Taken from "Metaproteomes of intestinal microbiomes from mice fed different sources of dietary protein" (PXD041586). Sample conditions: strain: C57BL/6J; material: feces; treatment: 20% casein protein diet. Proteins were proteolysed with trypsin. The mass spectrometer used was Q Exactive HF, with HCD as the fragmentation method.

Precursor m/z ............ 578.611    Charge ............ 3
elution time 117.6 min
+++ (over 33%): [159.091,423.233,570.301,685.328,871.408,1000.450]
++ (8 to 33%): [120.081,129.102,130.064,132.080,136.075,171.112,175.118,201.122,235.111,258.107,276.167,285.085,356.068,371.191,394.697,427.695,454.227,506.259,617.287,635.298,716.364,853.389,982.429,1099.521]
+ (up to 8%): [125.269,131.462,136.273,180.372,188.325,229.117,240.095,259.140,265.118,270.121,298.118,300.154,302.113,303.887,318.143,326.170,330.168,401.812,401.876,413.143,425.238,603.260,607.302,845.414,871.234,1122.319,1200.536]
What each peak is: Imm-F at 120.081, Imm-Y at 136.075, Imm-W at 159.091, b2 at 171.112, y1 at 175.118, int(TV) at 201.122, int(VE) at 229.117, int(GEA-H2O) at 240.095, int(GEA) at 258.107, y2-NH3 at 259.140, int(YT) at 265.118, y2 at 276.167, b3 at 300.154, int(WD) at 302.113, b4 at 371.191, y3 at 423.233, y6-NH3++ at 427.695, y4 at 570.301, a6 at 607.302, b6-H2O at 617.287, b6 at 635.298, y5 at 685.328, b7-H2O at 716.364, y6-H2O at 853.389, y6 at 871.408, y7-H2O at 982.429, y7 at 1000.450, y8 at 1099.521
Putative peptide: LGEAYTVEWDFFTR [very high]
Molecular formula: C82H112N18O24 | Monoisotopic mass: 1732.8097 Da | Bond coverage: 11 of 13 | From protein: Sucrase-isomaltase, intestinal (Mgam, A0A571BF69) | Location: 920-933